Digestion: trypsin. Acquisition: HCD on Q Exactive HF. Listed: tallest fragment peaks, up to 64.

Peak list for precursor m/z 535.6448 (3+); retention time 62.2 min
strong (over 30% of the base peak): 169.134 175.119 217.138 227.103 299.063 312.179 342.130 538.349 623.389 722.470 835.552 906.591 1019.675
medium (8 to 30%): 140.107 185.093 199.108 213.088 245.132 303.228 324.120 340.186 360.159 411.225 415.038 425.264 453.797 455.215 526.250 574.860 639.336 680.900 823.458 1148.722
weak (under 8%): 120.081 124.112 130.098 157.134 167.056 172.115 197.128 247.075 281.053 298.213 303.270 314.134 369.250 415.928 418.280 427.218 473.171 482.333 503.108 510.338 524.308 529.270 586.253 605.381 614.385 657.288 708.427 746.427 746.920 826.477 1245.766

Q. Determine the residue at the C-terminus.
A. R, that is, arginine.

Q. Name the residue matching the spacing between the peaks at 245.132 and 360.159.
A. The step is 115.027; aspartate (D) has residue mass 115.027 and matches it.

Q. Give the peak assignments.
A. 175.119 y1, 185.093 internal DP-CO, 199.108 internal PE-CO, 213.088 internal DP, 217.138 a2, 227.103 internal PE, 245.132 b2, 247.075 internal MD, 298.213 internal LK(+56.03), 312.179 y2, 324.120 internal DPE-H2O, 340.186 internal PEI, 342.130 internal DPE, 360.159 b3, 369.250 internal ALK(+56.03), 411.225 internal PEIA, 415.928 y10^3+, 418.280 y6^2+, 425.264 y3, 453.797 y7^2+, 455.215 internal DPEI, 473.171 internal MDPE, 482.333 internal IALK(+56.03), 510.338 y8^2+, 524.308 internal PEIAL, 538.349 y4, 574.860 y9^2+, 586.253 b5, 614.385 y10-H2O^2+, 623.389 y10^2+, 680.900 y11^2+, 708.427 internal PEIALK(+56.03), 722.470 y5, 746.427 y12^2+, 835.552 y6, 906.591 y7, 1019.675 y8, 1148.722 y9, 1245.766 y10

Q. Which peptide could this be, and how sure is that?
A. IMDPEIALK(+56.03)ILHR (prob. 90%)